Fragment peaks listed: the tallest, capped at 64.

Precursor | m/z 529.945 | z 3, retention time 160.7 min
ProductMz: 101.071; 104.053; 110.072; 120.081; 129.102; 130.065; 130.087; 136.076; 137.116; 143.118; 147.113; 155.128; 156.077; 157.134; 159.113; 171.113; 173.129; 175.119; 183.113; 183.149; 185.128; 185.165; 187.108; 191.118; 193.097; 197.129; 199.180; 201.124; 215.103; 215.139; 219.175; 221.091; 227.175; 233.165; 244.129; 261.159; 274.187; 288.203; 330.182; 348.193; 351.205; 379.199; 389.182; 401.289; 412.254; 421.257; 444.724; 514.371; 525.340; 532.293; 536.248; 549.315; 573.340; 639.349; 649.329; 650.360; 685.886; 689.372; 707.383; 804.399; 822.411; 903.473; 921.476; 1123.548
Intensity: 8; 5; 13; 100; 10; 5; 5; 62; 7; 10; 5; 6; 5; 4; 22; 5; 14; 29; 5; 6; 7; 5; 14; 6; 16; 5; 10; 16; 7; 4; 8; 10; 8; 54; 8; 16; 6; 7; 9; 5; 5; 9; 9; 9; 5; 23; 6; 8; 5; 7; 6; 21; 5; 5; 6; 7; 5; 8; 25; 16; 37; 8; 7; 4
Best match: FISVGYVDGTQFVR
ID confidence: very high
Chemical formula: C74H110N18O21
Cleavages seen: 10 of 13
Measured neutral mass: 1586.813 Da
Matched peaks: [(101.071, "imm(Q)"), (120.081, "imm(F)"), (136.076, "imm(Y)"), (159.113, "SV-CO internal"), (173.129, "IS-CO internal"), (175.119, "y1"), (183.113, "IS-H2O internal"), (187.108, "SV internal"), (193.097, "GY-CO internal"), (201.124, "IS internal"), (215.103, "VD internal"), (221.091, "GY internal"), (233.165, "a2"), (244.129, "SVG internal"), (261.159, "b2"), (274.187, "y2"), (330.182, "b3-H2O"), (348.193, "b3"), (421.257, "y3"), (532.293, "y4-NH3"), (549.315, "y4"), (649.329, "b6-H2O"), (650.360, "y5"), (689.372, "y6-H2O"), (707.383, "y6"), (804.399, "y7-H2O"), (822.411, "y7"), (903.473, "y8-H2O"), (921.476, "y8"), (1123.548, "y10-H2O")]

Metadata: Organism: Homo sapiens. Sample details: material: formalin-fixed paraffin-embedded tumor tissue; clinical group: diffuse large B-cell lymphoma; mixed: patient tumor and super-SILAC cell line standard; extract: tryptic peptides, strong anion exchange fractionation. Fragmentation | HCD.